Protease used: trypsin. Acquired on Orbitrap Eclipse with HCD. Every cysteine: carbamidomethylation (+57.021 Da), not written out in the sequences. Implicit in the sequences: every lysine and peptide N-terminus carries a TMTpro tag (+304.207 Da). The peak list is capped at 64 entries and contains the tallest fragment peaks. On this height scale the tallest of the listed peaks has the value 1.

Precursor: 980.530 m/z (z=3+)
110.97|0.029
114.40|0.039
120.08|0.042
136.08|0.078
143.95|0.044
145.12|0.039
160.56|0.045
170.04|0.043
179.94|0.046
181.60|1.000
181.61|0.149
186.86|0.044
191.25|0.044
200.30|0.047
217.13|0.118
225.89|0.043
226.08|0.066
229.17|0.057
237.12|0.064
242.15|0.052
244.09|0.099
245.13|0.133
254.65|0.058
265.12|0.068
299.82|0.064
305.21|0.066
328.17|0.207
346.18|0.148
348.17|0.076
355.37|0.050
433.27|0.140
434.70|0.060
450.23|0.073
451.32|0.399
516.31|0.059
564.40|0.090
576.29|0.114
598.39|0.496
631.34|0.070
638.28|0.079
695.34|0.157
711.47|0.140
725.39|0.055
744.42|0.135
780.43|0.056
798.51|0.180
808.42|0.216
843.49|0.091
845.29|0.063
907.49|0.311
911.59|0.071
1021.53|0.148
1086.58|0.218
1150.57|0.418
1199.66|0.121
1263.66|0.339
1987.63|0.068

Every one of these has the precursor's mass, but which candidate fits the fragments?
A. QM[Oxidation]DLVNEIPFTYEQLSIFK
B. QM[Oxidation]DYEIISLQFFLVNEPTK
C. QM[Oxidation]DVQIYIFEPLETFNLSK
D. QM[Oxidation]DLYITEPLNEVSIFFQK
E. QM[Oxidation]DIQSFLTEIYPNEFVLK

A fits best. Matched fragment ions of the b and y series: 12 for A, 3 for B, 3 for C, 4 for D and 5 for E.

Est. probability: 99%
Peaks accounted for:
451.32: y_1
598.39: y_2
711.47: y_3
798.51: y_4
911.59: y_5
433.27: b_1
695.34: b_3
808.42: b_4
907.49: b_5
1021.53: b_6
1150.57: b_7
1263.66: b_8
516.31: b_2-CH4SO
631.34: b_3-CH4SO
744.42: b_4-CH4SO
843.49: b_5-CH4SO
1086.58: b_7-CH4SO
1199.66: b_8-CH4SO
780.43: a_4
217.13: internal PF-CO
226.08: internal NE-H2O
237.12: internal TY-CO
242.15: internal QL
244.09: internal NE
245.13: internal PF
265.12: internal TY
328.17: internal PFT-H2O
346.18: internal PFT
638.28: internal PFTYE
120.08: imm(F)
136.08: imm(Y)
305.21: tag ion